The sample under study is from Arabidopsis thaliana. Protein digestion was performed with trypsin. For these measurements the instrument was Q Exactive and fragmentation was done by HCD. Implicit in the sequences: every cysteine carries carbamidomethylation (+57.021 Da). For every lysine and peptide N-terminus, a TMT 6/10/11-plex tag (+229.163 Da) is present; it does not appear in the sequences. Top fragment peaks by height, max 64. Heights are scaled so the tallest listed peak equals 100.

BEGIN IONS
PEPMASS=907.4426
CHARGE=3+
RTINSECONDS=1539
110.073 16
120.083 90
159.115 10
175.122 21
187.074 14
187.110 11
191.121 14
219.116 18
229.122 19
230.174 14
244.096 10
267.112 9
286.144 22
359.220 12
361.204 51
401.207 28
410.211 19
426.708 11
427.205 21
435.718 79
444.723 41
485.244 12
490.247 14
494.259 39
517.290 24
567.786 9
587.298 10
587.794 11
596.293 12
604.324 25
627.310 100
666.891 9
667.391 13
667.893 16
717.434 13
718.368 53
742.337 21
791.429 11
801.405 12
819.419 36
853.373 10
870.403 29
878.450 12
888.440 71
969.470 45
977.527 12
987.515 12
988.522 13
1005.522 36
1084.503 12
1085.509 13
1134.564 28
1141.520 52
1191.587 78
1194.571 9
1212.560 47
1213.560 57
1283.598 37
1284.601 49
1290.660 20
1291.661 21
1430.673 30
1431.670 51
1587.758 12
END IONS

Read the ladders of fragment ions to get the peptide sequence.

Neutral precursor mass: 2719.306 Da, from m/z 907.4426 at charge 3+.

y series (read from the C-terminus; start 19.018, water plus a proton):
y1 175.122: +156.104 = R
y2 361.204: +186.082 = W
y3 490.247: +129.043 = E
y4 627.310: +137.063 = H
y5 742.337: +115.027 = D
y6 870.403: +128.066 = Q
y7 969.470: +99.067 = V
y8 1084.503: +115.033 = D
y9 1141.520: +57.017 = G
y10 1212.560: +71.040 = A
y11 1283.598: +71.038 = A
y12 1430.673: +147.075 = F
From the final y ion to the whole peptide (MH+): 1289.64 = a stretch that the mass alone does not identify

With a proton (1.007) as the starting point, the b ladder from the N-terminus reads:
b1 359.220: +358.213 = E with the terminal +229.16
b3 517.290: +158.070 = maybe A + S, or G + T; order not shown
b4 604.324: +87.034 = S
b5 718.368: +114.044 = N
b6 819.419: +101.051 = T
b8 1005.522: +186.103 = maybe S + V; order not shown
b9 1134.564: +129.042 = E
b10 1191.587: +57.023 = G
b11 1290.660: +99.073 = V

Reading, N- to C-terminus: E[158.070 Da]SNT[186.103 Da]EGVFAAGDVQDHEWR (unresolved stretches are given as masses).

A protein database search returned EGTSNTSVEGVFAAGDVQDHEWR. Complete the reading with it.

158.070 = GT (calculated 158.069)
186.103 = SV (calculated 186.100)
Total: 2719.268 Da calculated, 2719.306 Da from the precursor.

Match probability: 99%
Annotated peaks: 110.073 [H immonium], 120.083 [F immonium], 159.115 [internal SV-28], 175.122 [y1], 187.074 [internal EG], 187.110 [internal SV], 191.121 [internal FA-28], 219.116 [internal FA], 229.122 [internal VE], 230.174 [cleaved tag], 244.096 [internal QD], 267.112 [internal HE], 286.144 [internal VEG], 359.220 [b1], 361.204 [y2], 490.247 [y3], 517.290 [b3], 604.324 [b4], 627.310 [y4], 718.368 [b5], 742.337 [y5], 791.429 [a6], 801.405 [b6-18], 819.419 [b6], 853.373 [y6-17], 870.403 [y6], 888.440 [b7-18], 969.470 [y7], 977.527 [a8], 987.515 [b8-18], 988.522 [b8-18+i], 1005.522 [b8], 1084.503 [y8], 1085.509 [y8+i], 1134.564 [b9], 1141.520 [y9], 1191.587 [b10], 1212.560 [y10], 1213.560 [y10+i], 1283.598 [y11], 1284.601 [y11+i], 1290.660 [b11], 1291.661 [b11+i], 1430.673 [y12], 1431.670 [y12+i]